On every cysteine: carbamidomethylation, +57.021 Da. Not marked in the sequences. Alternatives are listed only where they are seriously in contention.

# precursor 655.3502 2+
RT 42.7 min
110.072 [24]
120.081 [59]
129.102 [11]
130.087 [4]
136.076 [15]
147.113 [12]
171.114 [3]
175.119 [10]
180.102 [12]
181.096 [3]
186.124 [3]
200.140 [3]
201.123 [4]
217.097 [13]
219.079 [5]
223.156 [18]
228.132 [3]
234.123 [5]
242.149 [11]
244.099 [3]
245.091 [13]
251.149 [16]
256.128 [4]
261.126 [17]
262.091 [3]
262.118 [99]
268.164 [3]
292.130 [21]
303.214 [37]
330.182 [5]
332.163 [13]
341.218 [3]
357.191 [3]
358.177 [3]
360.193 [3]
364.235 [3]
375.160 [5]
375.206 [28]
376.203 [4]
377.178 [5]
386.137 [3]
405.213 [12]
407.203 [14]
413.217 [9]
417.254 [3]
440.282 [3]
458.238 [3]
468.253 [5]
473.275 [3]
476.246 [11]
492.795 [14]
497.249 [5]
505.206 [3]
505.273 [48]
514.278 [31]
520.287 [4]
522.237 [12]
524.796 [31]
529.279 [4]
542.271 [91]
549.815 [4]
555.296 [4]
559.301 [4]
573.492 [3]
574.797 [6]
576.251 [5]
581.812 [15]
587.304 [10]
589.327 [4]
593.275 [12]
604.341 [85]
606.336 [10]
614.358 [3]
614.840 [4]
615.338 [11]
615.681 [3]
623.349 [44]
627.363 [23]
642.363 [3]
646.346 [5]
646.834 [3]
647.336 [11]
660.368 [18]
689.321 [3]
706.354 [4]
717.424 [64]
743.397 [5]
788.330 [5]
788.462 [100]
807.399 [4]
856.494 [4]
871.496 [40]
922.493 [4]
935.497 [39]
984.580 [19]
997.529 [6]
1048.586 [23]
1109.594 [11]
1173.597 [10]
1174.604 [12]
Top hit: FNLM(+15.99)AIVSDRK (prob. 0.99)
Chemical formula: C57H96N16O17S; Calculated mass: 1308.6860 Da; Error: -0.1 ppm; Intensity explained: 62%; Source protein: Ubiquitin carboxyl-terminal hydrolase isozyme L5 (UCHL5, Q9Y5K5); Position in protein: 218-228; Organism: Homo sapiens; Neutral mass: 1308.686 Da; Stretches of unproven order: S8-D9
What each peak is: 120.081: imm F | 129.102: y1-H2O | 130.087: y1-NH3 | 147.113: y1 | 200.140: internal NL-CO | 219.079: internal M(+15.99)A | 228.132: internal NL | 234.123: a2 | 245.091: b2-NH3 | 261.126: internal LM(+15.99) | 262.118: b2 | 303.214: y2 | 332.163: internal LM(+15.99)A | 357.191: b3-H2O | 358.177: b3-NH3 | 375.206: b3 | 458.238: b4-CH4SO | 468.253: y8++ | 492.795: y9-CH4SO++ | 505.206: b4-NH3 | 505.273: y4 | 522.237: b4 | 524.796: y9++ | 529.279: b5-CH4SO | 549.815: y10-CH4SO++ | 576.251: b5-NH3 | 581.812: y10++ | 593.275: b5 | 604.341: y5 | 623.349: p-CH4SO++ | 642.363: b6-CH4SO | 646.346: p-H2O++ | 646.834: p-NH3++ | 706.354: b6 | 717.424: y6 | 788.462: y7 | 871.496: y8-CH4SO | 935.497: y8 | 984.580: y9-CH4SO | 1048.586: y9

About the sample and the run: The sample analysed here came from Homo sapiens. The digestion used trypsin. Frag. method: HCD.